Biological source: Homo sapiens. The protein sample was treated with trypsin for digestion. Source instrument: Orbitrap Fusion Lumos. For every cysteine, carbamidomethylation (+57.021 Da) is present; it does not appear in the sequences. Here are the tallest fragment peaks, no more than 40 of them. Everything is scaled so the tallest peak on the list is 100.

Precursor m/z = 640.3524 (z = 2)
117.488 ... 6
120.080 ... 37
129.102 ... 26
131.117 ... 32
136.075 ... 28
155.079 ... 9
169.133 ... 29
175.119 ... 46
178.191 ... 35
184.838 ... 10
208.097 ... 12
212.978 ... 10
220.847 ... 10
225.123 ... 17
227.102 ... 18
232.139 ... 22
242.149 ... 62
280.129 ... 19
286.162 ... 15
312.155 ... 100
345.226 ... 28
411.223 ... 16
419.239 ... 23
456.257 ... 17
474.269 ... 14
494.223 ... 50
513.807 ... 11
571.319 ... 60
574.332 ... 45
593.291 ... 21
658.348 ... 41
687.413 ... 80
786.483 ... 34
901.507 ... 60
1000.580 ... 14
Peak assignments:
y1 +R	175.119
y2 +G	232.139
y3 +I	345.226
y5 +TQ	574.332
y6 +L	687.413
y7 +V	786.483
y8 +D	901.507
y9 +V	1000.580
b3 +(pyro)-EAP	280.129
b5 +VD	494.223
b6 +V	593.291
y4-NH3	456.257
a2	155.079
QI internal	242.149
PVD internal	312.155
PVDV internal	411.223
First choice: (pyro)-EAPVDVLTQIGR (75%)